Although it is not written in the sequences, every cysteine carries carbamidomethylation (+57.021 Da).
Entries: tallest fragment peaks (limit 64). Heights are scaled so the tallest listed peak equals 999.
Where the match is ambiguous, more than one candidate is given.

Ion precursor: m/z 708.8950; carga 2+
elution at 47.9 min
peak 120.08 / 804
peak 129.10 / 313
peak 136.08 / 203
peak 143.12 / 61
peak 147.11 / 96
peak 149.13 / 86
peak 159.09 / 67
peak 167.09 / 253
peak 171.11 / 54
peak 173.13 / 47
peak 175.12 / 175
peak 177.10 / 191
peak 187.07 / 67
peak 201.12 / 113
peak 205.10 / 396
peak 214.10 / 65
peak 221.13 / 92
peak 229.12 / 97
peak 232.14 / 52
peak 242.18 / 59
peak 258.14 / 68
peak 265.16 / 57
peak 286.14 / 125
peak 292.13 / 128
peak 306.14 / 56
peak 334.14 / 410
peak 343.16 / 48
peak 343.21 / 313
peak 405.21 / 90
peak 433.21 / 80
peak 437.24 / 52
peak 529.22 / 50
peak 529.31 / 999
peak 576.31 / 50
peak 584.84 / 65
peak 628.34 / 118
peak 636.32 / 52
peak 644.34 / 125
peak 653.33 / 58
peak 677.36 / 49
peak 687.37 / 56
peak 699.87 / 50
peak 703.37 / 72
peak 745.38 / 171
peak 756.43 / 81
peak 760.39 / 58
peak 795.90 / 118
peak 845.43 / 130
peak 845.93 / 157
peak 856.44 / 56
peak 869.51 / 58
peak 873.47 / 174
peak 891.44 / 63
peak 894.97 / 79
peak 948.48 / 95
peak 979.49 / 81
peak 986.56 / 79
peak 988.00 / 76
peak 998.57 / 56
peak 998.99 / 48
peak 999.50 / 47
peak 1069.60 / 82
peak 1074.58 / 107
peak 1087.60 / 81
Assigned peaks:
120.08 imm F
175.12 y1
221.13 a2
286.14 GLD internal
343.21 y3
584.84 y11^2+
628.34 y6
756.43 y7
869.51 y8
998.57 y9
1069.60 y10
1074.58 b10
Plausible peptides:
1. TFVAELKGLDPAR	very high, 99%
Formula: C64H105N17O19 | Precursor mass error: -1.3 ppm | Intensity explained: 25% | Backbone bonds with an ion: 8 of 12 | Neutral mass: 1415.775 Da | Termini: one end was not made by the enzyme | Order not shown by the fragments: T1-F2, G8-D10, P11-A12

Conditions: Biological source: Homo sapiens. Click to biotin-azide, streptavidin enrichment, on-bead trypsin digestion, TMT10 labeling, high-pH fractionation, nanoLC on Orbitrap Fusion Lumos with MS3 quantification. Protease used: trypsin. How were the spectra acquired? On Orbitrap Fusion Lumos, using HCD.